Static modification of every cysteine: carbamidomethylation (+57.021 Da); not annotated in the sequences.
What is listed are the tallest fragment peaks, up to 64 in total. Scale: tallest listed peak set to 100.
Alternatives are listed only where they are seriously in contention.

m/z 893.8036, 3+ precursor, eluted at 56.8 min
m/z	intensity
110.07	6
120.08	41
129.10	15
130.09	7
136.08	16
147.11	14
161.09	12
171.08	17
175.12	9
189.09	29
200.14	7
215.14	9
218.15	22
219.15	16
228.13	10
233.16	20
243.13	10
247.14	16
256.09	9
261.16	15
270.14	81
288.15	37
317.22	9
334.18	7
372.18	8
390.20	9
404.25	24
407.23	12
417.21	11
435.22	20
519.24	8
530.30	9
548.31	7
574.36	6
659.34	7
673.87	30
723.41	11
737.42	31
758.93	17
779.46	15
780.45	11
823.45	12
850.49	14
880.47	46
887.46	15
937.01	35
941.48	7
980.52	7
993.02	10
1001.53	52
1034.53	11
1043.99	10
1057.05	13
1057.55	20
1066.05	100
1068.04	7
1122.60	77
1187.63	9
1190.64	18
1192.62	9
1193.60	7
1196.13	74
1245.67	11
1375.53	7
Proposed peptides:
#1 TSVFLEELNEAVRPLQDYGISVAK via the M+1 peak | fairly confident, 90%
Molecular formula: C120H192N30O39
Explained intensity: 88%
Protein: Thioredoxin domain-containing protein 16 (TXNDC16, Q9P2K2)
Residues: 58-81
Species: Homo sapiens
Measured neutral mass: 2678.389 Da (M+1 peak)
Residues the ladder does not order: T1-S2, P14-D17, G19-I20
Matched peaks:
110.07	6	?
120.08	41	immonium F
129.10	15	y(1)-H2O
130.09	7	y(1)-NH3
136.08	16	immonium Y
147.11	14	y(1)
161.09	12	a(2)
171.08	17	b(2)-H2O
175.12	9	?
189.09	29	b(2)
200.14	7	y(2)-H2O
215.14	9	int(LE-CO)
218.15	22	y(2)
219.15	16	int(VF-CO)
228.13	10	int(LN)
233.16	20	int(FL-CO)
243.13	10	int(LE)
247.14	16	int(VF)
256.09	9	?
261.16	15	int(FL)
270.14	81	b(3)-H2O
288.15	37	b(3)
317.22	9	y(3)
334.18	7	int(SVF)
372.18	8	int(LEE)
390.20	9	int(FLE)
404.25	24	y(4)
407.23	12	a(4)
417.21	11	b(4)-H2O
435.22	20	b(4)
519.24	8	int(FLEE)
530.30	9	b(5)-H2O
548.31	7	b(5)
574.36	6	y(6)
659.34	7	b(6)-H2O
673.87	30	y(12)++
723.41	11	y(13)++
737.42	31	y(7)
758.93	17	y(14)++
779.46	15	?
780.45	11	?
823.45	12	y(15)++
850.49	14	?
880.47	46	y(16)++
887.46	15	?
937.01	35	y(17)++
941.48	7	?
980.52	7	?
993.02	10	y(18)-NH3++
1001.53	52	y(18)++
1034.53	11	?
1043.99	10	?
1057.05	13	y(19)-H2O++
1057.55	20	y(19)-NH3++
1066.05	100	y(19)++
1068.04	7	?
1122.60	77	y(20)++
1187.63	9	?
1190.64	18	y(11)
1192.62	9	?
1193.60	7	?
1196.13	74	y(21)++
1245.67	11	y(22)++
1375.53	7	?

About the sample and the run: Organism(s): Homo sapiens. Proteins were subjected to digestion with trypsin. Fragmentation | HCD.